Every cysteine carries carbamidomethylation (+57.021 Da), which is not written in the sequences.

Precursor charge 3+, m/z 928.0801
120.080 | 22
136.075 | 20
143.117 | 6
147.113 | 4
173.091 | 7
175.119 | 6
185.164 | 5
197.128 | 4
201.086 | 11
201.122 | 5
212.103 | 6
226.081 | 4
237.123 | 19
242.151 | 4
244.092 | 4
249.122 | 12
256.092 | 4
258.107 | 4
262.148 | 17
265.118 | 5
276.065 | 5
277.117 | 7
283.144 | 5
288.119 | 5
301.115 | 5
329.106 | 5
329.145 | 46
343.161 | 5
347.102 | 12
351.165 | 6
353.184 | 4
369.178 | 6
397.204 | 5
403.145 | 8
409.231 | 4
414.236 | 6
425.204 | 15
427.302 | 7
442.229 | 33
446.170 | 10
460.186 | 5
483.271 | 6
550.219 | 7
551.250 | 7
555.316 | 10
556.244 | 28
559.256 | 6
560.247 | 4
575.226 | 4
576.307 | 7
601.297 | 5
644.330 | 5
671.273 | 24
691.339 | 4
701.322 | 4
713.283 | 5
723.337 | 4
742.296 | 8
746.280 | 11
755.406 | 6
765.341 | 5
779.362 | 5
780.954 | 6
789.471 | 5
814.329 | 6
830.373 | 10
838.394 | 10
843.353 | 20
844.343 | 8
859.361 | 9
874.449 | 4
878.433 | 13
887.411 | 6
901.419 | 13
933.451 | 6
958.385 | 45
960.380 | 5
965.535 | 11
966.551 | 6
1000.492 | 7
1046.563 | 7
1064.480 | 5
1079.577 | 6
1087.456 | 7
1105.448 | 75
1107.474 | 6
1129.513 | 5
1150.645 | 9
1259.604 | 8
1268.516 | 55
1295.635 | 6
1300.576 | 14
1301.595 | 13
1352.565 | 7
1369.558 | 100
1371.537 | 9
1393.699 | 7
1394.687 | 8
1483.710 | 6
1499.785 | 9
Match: AEQIIDCAVENGITYFDTADMYDK
Confidence in the match: about even, 50%
Alternative assignments: AEQILDCAVENGITYFDTADMYDK (about even, 50%)
The sequence fits with Ile and with Leu.
Fragment ions for the leading candidate:
imm(F) 120.080
imm(Y) 136.075
y(1) 147.113
a(2) 173.091
b(2) 201.086
EN-H2O internal 226.081
TY-CO internal 237.123
QI internal 242.151
EN internal 244.092
EQ internal 258.107
TY internal 265.118
DC internal 276.065
DTA internal 288.119
ENG internal 301.115
b(3) 329.145
VEN internal 343.161
DCA internal 347.102
DTAD internal 403.145
a(4) 414.236
y(3) 425.204
b(4) 442.229
DCAV internal 446.170
IDCA internal 460.186
b(5) 555.316
y(4) 556.244
y(5) 671.273
y(6) 742.296
b(7) 830.373
y(7) 843.353
b(8) 901.419
y(8) 958.385
b(9) 1000.492
y(9)-H2O 1087.456
y(9) 1105.448
b(10) 1129.513
y(10) 1268.516
b(12) 1300.576
y(11) 1369.558

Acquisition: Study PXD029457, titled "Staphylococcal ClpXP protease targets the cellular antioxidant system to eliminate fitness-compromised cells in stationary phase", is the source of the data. Organism(s): Staphylococcus aureus. enzyme=trypsin. For these measurements the instrument was Orbitrap Fusion Lumos.